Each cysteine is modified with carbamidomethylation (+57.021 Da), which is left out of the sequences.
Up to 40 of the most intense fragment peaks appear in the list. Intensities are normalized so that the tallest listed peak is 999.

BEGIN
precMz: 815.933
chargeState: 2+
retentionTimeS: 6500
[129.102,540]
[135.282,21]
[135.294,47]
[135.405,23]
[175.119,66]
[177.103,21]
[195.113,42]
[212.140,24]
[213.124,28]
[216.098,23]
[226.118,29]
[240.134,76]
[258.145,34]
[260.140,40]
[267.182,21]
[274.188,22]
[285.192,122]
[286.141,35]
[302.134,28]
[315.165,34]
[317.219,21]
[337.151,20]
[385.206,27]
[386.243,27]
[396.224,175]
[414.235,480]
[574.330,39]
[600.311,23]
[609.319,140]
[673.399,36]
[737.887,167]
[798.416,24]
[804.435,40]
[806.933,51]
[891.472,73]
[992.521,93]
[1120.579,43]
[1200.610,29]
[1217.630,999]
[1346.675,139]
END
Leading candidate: GVKEPQTSMVNSVVR (prob. 99%)
Mods: none
Formula: C68H119N21O23S
Calculated mass: 1629.8508 Da
Explained intensity: 88%
Backbone bonds with an ion: 11 of 14
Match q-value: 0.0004
Observed mass: 1629.851 Da
Identified fragments: 129.102 a2 | 175.119 y1 | 226.118 PQ internal | 240.134 KE-H2O internal | 258.145 KE internal | 267.182 b3-H2O | 274.188 y2 | 285.192 b3 | 396.224 b4-H2O | 414.235 b4 | 574.330 y5 | 600.311 y11-H2O^2 | 609.319 y11^2 | 673.399 y6 | 737.887 y13^2 | 804.435 y7 | 806.933 parent-H2O^2 | 891.472 y8 | 992.521 y9 | 1120.579 y10 | 1200.610 y11-NH3 | 1217.630 y11 | 1346.675 y12

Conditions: Sample details: organism: Synechococcus; treatment: cyanophage infection. Protein cleavage by trypsin. The instrument was Q Exactive, and the fragmentation method was HCD.